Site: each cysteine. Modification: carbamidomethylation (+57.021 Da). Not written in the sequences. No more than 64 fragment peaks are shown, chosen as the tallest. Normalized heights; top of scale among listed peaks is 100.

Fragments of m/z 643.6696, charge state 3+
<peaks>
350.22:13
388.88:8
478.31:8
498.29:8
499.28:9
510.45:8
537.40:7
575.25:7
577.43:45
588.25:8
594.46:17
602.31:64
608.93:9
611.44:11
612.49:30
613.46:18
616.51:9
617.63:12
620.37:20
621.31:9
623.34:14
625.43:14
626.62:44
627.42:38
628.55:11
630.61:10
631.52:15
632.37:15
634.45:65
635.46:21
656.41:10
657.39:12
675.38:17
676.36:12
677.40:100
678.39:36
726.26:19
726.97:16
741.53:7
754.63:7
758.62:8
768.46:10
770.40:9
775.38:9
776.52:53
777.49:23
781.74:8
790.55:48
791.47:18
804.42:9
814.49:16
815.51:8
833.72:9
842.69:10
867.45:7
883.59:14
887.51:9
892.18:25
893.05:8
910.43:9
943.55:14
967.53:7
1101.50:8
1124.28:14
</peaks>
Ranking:
#1 YWKPSTFGGEVGFNIVK: very high
Mods: none; Monoisotopic mass: 1927.9832 Da; Precursor error: +1.9 ppm; Intensity explained: 55%; Backbone bonds with an ion: 11 of 16; Order not fixed by the main ion series: Y1-W2, T6-F7, G9-E10, F13-I15
Fragment annotation:
620.37 y5
677.40 y6
776.52 y7
388.88 y7++
510.45 y10++
634.45 y12++
726.26 y14++
790.55 y15++
350.22 b2
478.31 b3
575.25 b4
910.43 b7
967.53 b8
577.43 b10++
626.62 b11++
842.69 b15++
892.18 b16++
602.31 y5-H2O
758.62 y7-H2O
621.31 y5 iso1
678.39 y6 iso1
777.49 y7 iso1

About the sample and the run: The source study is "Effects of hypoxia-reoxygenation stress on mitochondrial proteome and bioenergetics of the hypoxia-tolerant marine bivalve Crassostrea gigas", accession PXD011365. The sample comes from Magallana gigas. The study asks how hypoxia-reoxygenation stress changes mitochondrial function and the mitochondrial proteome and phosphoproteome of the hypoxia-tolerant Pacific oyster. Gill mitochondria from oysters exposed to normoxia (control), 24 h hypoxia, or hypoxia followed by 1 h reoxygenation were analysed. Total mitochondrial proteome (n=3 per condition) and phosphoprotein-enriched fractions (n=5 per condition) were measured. The digest was prepared with trypsin. Low-resolution MS/MS; allow 0.5 m/z on fragment masses.